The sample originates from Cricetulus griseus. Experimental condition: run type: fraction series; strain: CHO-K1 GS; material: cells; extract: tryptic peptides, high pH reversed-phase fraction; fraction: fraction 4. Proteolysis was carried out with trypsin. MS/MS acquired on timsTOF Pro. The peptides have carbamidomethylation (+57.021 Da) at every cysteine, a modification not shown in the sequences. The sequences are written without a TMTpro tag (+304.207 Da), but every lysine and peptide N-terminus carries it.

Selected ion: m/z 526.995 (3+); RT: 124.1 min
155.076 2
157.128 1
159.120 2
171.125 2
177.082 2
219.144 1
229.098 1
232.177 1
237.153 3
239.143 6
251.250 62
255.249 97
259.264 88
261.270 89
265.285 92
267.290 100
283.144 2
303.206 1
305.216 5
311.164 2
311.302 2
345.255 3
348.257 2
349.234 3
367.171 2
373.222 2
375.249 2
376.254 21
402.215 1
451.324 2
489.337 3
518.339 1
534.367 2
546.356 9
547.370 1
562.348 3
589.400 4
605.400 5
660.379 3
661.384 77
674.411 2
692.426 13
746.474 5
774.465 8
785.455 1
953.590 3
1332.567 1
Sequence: ALGDLISAT[-18.0106]K
Posterior probability: 85%
Competing matches: none close
Modifications: dehydration on T9
Theoretical neutral mass: 1577.9638 Da
Matched intensity: 21%
Bonds covered: 9 of 9
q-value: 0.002
Measured neutral mass: 1577.963 Da
Order not shown by the fragments: none
Matched peaks: y1 451.32, y2 534.37, y3 605.40, y3 2+ 303.21, y4 692.43, b1 376.25, b2 489.34, b3 546.36, b4 661.38, b5 774.47, y4-H2O 674.41, a1 348.26, a5 746.47, tag ion 305.22